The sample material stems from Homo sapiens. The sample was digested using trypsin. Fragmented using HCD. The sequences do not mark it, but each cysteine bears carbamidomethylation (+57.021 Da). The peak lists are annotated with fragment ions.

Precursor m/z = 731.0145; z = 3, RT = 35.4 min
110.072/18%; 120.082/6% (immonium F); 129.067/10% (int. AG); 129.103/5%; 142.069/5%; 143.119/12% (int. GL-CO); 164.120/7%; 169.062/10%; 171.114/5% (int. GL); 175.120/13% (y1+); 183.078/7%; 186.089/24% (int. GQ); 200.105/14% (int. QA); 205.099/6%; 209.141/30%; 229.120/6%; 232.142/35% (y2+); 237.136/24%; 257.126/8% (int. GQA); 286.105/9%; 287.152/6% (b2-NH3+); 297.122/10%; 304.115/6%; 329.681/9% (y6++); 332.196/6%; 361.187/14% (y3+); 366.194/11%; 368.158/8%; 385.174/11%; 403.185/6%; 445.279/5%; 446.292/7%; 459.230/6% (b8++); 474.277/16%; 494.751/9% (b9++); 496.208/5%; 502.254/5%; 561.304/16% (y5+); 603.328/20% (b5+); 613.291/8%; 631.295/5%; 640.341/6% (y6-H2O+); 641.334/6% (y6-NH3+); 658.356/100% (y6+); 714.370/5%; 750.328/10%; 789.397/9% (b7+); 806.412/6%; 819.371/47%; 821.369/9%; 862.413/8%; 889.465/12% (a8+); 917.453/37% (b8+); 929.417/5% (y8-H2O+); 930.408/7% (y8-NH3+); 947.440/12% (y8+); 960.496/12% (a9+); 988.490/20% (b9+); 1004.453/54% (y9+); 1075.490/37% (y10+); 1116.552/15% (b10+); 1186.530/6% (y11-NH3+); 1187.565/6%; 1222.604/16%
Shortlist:
#1 FRGLEEGQAQAGQ[Deamidated]CPSLEGR: confident
Calculated mass: 2190.0124 Da
Precursor error: +4.2 ppm
Explained intensity: 61%
Protein's organism: Homo sapiens
Neutral mass: 2190.022 Da